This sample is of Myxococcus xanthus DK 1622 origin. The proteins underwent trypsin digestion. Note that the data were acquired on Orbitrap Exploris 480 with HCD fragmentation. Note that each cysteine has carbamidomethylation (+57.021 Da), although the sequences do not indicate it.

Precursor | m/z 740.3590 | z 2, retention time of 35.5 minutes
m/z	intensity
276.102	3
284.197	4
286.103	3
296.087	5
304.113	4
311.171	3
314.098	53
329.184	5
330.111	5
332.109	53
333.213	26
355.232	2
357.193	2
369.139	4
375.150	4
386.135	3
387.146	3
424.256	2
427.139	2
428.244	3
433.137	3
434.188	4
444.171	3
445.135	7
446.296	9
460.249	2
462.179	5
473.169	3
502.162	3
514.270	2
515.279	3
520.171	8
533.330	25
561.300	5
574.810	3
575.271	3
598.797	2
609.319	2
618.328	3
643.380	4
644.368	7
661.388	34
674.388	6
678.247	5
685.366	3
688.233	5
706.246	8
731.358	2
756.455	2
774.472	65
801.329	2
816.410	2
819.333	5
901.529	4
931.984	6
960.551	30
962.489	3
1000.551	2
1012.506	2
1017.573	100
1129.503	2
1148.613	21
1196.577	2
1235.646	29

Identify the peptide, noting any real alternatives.
DESMGWLQSIVSK [confident]

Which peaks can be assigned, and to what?
y3: 333.213
y4: 446.296
y5: 533.330
y6: 661.388
y7: 774.472
y8: 960.551
y9: 1017.573
y10: 1148.613
y10++: 574.810
y11: 1235.646
y11++: 618.328
b3: 332.109
b5: 520.171
b6: 706.246
b7: 819.333
y6-H2O: 643.380
y7-H2O: 756.455
y9-NH3: 1000.551
y11-H2O++: 609.319
b3-H2O: 314.098
b4-H2O: 445.135
b5-H2O: 502.162
b6-H2O: 688.233
b7-H2O: 801.329
b10-H2O: 1129.503
a3: 304.113
precursor-H2O++: 731.358
internal SMG: 276.102
internal LQS-H2O: 311.171
internal LQS: 329.184
internal GWL: 357.193
internal MGW: 375.150
internal SMGW: 462.179
Probable second peptide in the scan: LIGAPPGYVGFDQGGLLTDAVR/3 at m/z 739.40, with b3 284.197, b4 355.232, y4 460.249, y5 561.300